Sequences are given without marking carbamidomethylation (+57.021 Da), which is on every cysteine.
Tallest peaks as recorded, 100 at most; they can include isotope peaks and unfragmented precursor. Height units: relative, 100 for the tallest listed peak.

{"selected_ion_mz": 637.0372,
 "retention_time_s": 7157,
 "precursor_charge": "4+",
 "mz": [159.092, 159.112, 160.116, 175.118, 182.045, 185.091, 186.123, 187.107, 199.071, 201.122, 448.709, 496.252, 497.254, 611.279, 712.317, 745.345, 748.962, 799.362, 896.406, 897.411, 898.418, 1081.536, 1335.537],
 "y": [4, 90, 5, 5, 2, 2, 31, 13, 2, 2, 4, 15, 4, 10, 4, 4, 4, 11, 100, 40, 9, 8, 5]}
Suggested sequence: SVDM(ox)DFRYDTAFGKPSTDAYSR
Assignment confidence: probable, 90%
Alternative assignments: none in contention
Molecular formula: C110H161N29O39S
Error: -1.2 ppm
Share of listed intensity explained: 94%
Backbone bonds with an ion: 8 of 21
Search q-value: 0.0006
Residues whose order the peaks leave open: S1-V2, D3-F12, G13-K14, A19-S21
Fragment assignments: 175.118 y1, 496.252 y4, 611.279 y5, 712.317 y6, 799.362 y7, 896.406 y8, 448.709 y8++, 1081.536 y10, 187.107 b2, 159.112 a2, 185.091 internal-PS, 186.123 internal-GK, 160.116 a2 iso1, 497.254 y4 iso1, 897.411 y8 iso1, 898.418 y8 iso2

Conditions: Sample conditions: organism: Trichodesmium; material: colonies of mixed morphology; setting: open ocean surface, subtropical Atlantic; extract: SDS protein extract, tryptic digest. Digestion: trypsin. Instrument of acquisition: Q Exactive HF.